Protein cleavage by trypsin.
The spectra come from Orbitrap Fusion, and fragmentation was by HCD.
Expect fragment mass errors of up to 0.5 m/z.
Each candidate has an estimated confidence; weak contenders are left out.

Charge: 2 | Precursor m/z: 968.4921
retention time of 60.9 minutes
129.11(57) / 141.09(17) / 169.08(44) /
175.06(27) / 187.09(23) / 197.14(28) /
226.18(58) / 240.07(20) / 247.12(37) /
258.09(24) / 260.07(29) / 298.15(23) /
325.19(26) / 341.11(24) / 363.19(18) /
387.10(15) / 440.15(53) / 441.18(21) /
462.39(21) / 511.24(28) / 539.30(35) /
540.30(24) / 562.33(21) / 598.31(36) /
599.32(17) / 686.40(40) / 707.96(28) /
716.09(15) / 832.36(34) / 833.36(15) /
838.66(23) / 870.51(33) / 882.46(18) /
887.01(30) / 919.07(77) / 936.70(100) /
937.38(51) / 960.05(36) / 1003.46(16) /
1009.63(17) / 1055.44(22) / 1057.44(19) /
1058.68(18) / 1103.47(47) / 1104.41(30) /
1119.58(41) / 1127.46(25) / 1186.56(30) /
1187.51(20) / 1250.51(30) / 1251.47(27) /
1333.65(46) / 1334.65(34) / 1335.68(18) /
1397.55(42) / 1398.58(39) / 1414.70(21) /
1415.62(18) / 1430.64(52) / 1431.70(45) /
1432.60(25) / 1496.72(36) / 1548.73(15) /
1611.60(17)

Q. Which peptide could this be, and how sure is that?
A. VPKDVFM(+15.99)GVDELQVGMR, probability 99%

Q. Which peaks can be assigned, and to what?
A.
y1	175.06
y3	363.19
y7	832.36
y10	1103.47
y11	1250.51
y12	1397.55
y13	1496.72
y14	1611.60
y15(2+)	870.51
y16(2+)	919.07
b2	197.14
b3	325.19
b4	440.15
b5	539.30
b6	686.40
b7	833.36
a2	169.08
a5	511.24
b4 M+1	441.18
y11 M+1	1251.47
y12 M+1	1398.58